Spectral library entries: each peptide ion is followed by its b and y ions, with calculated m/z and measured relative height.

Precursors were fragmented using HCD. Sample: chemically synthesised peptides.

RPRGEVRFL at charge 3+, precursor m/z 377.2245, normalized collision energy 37
m/z=132.102; I=22; assignment=y1 / m/z=205.635; I=18; assignment=b3^2+ / m/z=234.146; I=7; assignment=b4^2+ / m/z=254.161; I=57; assignment=b2 / m/z=279.170; I=19; assignment=y2 / m/z=298.667; I=100; assignment=b5^2+
m/z=348.201; I=57; assignment=b6^2+ / m/z=426.252; I=3; assignment=b7^2+ / m/z=435.271; I=26; assignment=y3 / m/z=438.756; I=6; assignment=y7^2+ / m/z=467.284; I=3; assignment=b4 / m/z=487.283; I=64; assignment=y8^2+
m/z=534.340; I=48; assignment=y4 / m/z=596.326; I=3; assignment=b5 / m/z=663.382; I=8; assignment=y5 / m/z=695.395; I=13; assignment=b6 / m/z=720.404; I=31; assignment=y6

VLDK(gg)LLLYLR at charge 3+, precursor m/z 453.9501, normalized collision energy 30
m/z=175.119; I=16; assignment=y1 / m/z=213.160; I=14; assignment=b2 / m/z=226.137; I=1; assignment=y3^2+ / m/z=282.679; I=3; assignment=y4^2+ / m/z=288.203; I=15; assignment=y2 / m/z=342.208; I=2; assignment=b5^2+
m/z=451.266; I=78; assignment=y3 / m/z=516.832; I=3; assignment=y7^2+ / m/z=564.350; I=100; assignment=y4 / m/z=570.325; I=5; assignment=b4 / m/z=574.345; I=5; assignment=y8^2+ / m/z=630.887; I=3; assignment=y9^2+
m/z=677.434; I=42; assignment=y5 / m/z=683.409; I=19; assignment=b5 / m/z=790.519; I=18; assignment=y6 / m/z=796.493; I=11; assignment=b6 / m/z=1032.656; I=1; assignment=y7

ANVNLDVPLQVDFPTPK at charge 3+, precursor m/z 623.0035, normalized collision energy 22
m/z=147.113; I=6; assignment=y1 / m/z=186.087; I=100; assignment=b2 / m/z=285.156; I=32; assignment=b3 / m/z=399.199; I=12; assignment=b4 / m/z=466.248; I=5; assignment=y8^2+ / m/z=512.283; I=19; assignment=b5
m/z=571.316; I=35; assignment=y10^2+ / m/z=589.334; I=9; assignment=y5 / m/z=620.850; I=5; assignment=y11^2+ / m/z=627.310; I=26; assignment=b6 / m/z=678.364; I=13; assignment=y12^2+ / m/z=704.361; I=19; assignment=y6
m/z=726.378; I=91; assignment=b7 / m/z=734.906; I=9; assignment=y13^2+ / m/z=791.927; I=19; assignment=y14^2+ / m/z=803.430; I=24; assignment=y7 / m/z=823.431; I=10; assignment=b8 / m/z=841.462; I=12; assignment=y15^2+
m/z=931.488; I=18; assignment=y8 / m/z=936.515; I=15; assignment=b9 / m/z=1064.573; I=12; assignment=b10 / m/z=1141.625; I=27; assignment=y10 / m/z=1240.694; I=4; assignment=y11

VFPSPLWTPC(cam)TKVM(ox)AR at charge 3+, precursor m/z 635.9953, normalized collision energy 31
m/z=175.119; I=5; assignment=y1 / m/z=247.144; I=21; assignment=b2 / m/z=393.191; I=3; assignment=y3 / m/z=431.229; I=3; assignment=b4 / m/z=489.747; I=30; assignment=y8^2+ / m/z=492.260; I=4; assignment=y4
m/z=540.270; I=20; assignment=y9^2+ / m/z=620.355; I=1; assignment=y5 / m/z=633.310; I=41; assignment=y10^2+ / m/z=689.852; I=18; assignment=y11^2+ / m/z=721.403; I=3; assignment=y6 / m/z=738.379; I=100; assignment=y12^2+
m/z=781.895; I=29; assignment=y13^2+ / m/z=830.421; I=65; assignment=y14^2+ / m/z=830.915; I=50; assignment=b14^2+ / m/z=881.433; I=4; assignment=y7 / m/z=903.955; I=2; assignment=y15^2+ / m/z=978.486; I=41; assignment=y8
m/z=1079.534; I=15; assignment=y9 / m/z=1265.613; I=8; assignment=y10

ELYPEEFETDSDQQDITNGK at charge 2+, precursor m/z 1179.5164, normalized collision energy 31
m/z=147.113; I=6; assignment=y1 / m/z=204.134; I=33; assignment=y2 / m/z=243.134; I=80; assignment=b2 / m/z=318.177; I=40; assignment=y3 / m/z=419.225; I=100; assignment=y4 / m/z=532.309; I=32; assignment=y5
m/z=647.336; I=45; assignment=y6 / m/z=761.335; I=8; assignment=b6 / m/z=775.394; I=19; assignment=y7 / m/z=903.453; I=18; assignment=y8 / m/z=976.921; I=46; assignment=y17^2+ / m/z=1018.480; I=13; assignment=y9
m/z=1058.453; I=11; assignment=y18^2+ / m/z=1105.512; I=36; assignment=y10 / m/z=1220.539; I=36; assignment=y11 / m/z=1321.587; I=59; assignment=y12 / m/z=1450.629; I=34; assignment=y13 / m/z=1597.698; I=30; assignment=y14
m/z=1726.740; I=15; assignment=y15 / m/z=1952.836; I=17; assignment=y17

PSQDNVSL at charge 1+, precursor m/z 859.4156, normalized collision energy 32
m/z=185.092; I=15; assignment=b2 / m/z=313.151; I=40; assignment=b3 / m/z=428.178; I=100; assignment=b4 / m/z=542.221; I=88; assignment=b5 / m/z=641.289; I=89; assignment=b6 / m/z=728.321; I=11; assignment=b7

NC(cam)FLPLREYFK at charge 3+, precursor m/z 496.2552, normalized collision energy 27
m/z=147.113; I=4; assignment=y1 / m/z=275.081; I=14; assignment=b2 / m/z=294.181; I=2; assignment=y2 / m/z=371.698; I=1; assignment=y5^2+ / m/z=422.149; I=3; assignment=b3 / m/z=428.240; I=2; assignment=y6^2+
m/z=457.245; I=2; assignment=y3 / m/z=476.766; I=100; assignment=y7^2+ / m/z=533.308; I=45; assignment=y8^2+ / m/z=606.842; I=52; assignment=y9^2+ / m/z=686.858; I=14; assignment=y10^2+ / m/z=952.525; I=8; assignment=y7

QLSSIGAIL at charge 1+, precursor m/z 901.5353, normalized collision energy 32
m/z=242.150; I=100; assignment=b2 / m/z=245.186; I=13; assignment=y2 / m/z=329.182; I=57; assignment=b3 / m/z=373.245; I=7; assignment=y4 / m/z=416.214; I=65; assignment=b4 / m/z=529.298; I=30; assignment=b5
m/z=586.320; I=10; assignment=b6 / m/z=657.357; I=39; assignment=b7 / m/z=770.441; I=14; assignment=b8

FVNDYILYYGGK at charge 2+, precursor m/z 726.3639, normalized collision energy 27
m/z=147.113; I=2; assignment=y1 / m/z=204.134; I=3; assignment=y2 / m/z=247.144; I=44; assignment=b2 / m/z=261.156; I=19; assignment=y3 / m/z=361.187; I=10; assignment=b3 / m/z=424.219; I=32; assignment=y4
m/z=476.214; I=14; assignment=b4 / m/z=587.282; I=36; assignment=y5 / m/z=603.295; I=2; assignment=y10^2+ / m/z=639.277; I=6; assignment=b5 / m/z=700.366; I=52; assignment=y6 / m/z=752.361; I=3; assignment=b6
m/z=813.451; I=44; assignment=y7 / m/z=865.445; I=1; assignment=b7 / m/z=976.514; I=28; assignment=y8 / m/z=1028.509; I=1; assignment=b8 / m/z=1091.541; I=25; assignment=y9 / m/z=1205.584; I=100; assignment=y10
m/z=1304.652; I=6; assignment=y11